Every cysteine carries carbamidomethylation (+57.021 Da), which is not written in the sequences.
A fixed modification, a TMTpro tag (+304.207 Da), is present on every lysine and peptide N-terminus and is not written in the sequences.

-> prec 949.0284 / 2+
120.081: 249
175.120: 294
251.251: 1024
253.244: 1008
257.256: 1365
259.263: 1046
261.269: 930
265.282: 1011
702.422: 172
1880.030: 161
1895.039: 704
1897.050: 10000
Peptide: IFVNSNTDVAPFLR (0.60); else none of these (0.40)
Peak assignments:
120.081: 249 <imm F>
175.120: 294 <y1>
251.251: 1024 <?>
253.244: 1008 <?>
257.256: 1365 <?>
259.263: 1046 <?>
261.269: 930 <?>
265.282: 1011 <?>
702.422: 172 <y6>
1880.030: 161 <?>
1895.039: 704 <?>
1897.050: 10000 <parent>

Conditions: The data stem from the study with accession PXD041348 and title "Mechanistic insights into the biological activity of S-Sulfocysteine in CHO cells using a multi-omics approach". The sample was taken from Cricetulus griseus. Sample details: run type: fraction series; strain: CHO-K1 GS; material: cells; extract: tryptic peptides, high pH reversed-phase fraction; fraction: fraction 4. The protease used was trypsin. Measurements were performed with timsTOF Pro as the instrument.